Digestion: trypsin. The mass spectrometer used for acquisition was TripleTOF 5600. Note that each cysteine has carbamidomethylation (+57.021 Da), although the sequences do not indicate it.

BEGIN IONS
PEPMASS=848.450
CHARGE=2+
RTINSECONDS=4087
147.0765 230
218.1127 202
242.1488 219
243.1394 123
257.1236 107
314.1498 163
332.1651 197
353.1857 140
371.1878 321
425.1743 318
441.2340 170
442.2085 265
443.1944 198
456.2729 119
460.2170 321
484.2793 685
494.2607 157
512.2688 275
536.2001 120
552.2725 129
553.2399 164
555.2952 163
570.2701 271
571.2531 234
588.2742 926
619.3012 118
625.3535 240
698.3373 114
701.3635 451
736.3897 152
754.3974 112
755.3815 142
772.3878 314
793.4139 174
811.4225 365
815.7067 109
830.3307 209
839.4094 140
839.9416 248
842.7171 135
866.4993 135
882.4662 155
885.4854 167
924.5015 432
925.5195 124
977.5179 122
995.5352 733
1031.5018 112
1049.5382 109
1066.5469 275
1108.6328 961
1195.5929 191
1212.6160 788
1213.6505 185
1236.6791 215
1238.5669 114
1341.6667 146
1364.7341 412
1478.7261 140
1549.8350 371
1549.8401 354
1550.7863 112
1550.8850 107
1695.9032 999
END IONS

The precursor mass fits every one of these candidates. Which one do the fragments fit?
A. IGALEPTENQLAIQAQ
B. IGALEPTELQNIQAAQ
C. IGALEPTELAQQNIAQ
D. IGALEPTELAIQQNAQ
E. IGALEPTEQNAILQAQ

D (IGALEPTELAIQQNAQ). Looking at matched b and y ions, we get 9 for A, 11 for B, 13 for C, 18 for D and 9 for E.

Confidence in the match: firm, 99%
Annotation:
- 147.0765: y1
- 218.1127: y2
- 242.1488: b3
- 257.1236: int. QQ
- 441.2340: int. LEPT
- 443.1944: y4-NH3
- 460.2170: y4
- 484.2793: b5
- 512.2688: int. PTELA
- 571.2531: y5-NH3
- 588.2742: y5
- 625.3535: int. PTELAI
- 701.3635: y6
- 755.3815: y7-NH3
- 772.3878: y7
- 793.4139: b8-H2O
- 811.4225: b8
- 839.9416: parent-NH3(2+)
- 885.4854: y8
- 924.5015: b9
- 977.5179: b10-H2O
- 995.5352: b10
- 1108.6328: b11
- 1195.5929: y11-NH3
- 1212.6160: y11
- 1236.6791: b12
- 1341.6667: y12
- 1364.7341: b13
- 1549.8350: b15
- 1695.9032: parent